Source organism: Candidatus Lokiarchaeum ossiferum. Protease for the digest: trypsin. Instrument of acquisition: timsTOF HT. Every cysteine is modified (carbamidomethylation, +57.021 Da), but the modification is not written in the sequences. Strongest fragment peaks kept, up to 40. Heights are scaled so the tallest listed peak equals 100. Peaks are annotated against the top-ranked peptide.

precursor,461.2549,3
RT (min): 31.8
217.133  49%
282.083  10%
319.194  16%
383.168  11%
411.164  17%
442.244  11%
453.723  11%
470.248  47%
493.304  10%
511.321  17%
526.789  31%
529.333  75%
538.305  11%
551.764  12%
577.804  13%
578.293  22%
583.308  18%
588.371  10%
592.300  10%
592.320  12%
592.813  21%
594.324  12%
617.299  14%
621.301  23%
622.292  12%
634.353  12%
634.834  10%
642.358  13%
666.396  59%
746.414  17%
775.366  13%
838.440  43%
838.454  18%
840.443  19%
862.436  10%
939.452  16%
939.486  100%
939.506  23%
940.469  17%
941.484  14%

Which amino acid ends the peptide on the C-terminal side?
Lysine, i.e. K.

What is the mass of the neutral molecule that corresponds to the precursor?
In daltons, 1380.743, from (m/z − 1.00728) × 3.

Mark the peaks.
319.194,y3
411.164,internal TGDH
470.248,y9^2
511.321,y5-H2O
526.789,y10^2
529.333,y5
583.308,y11-H2O^2
666.396,y6
838.440,y8
939.486,y9

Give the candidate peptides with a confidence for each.
- VVMITGDHPITAK	0.99

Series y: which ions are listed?
y3, y5, y6, y8, y9 and y10.

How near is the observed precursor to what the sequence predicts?
Taking 461.2551 as the calculated m/z, the error equals -0.5 ppm.

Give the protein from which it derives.
Potassium-transporting ATPase ATP-binding subunit (NEF87_001458, A0ABY6HNT4), residues 571 to 583.

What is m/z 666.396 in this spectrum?
Peak m/z 666.396 -> y6: the last 6 residues (HPITAK), charge 1+.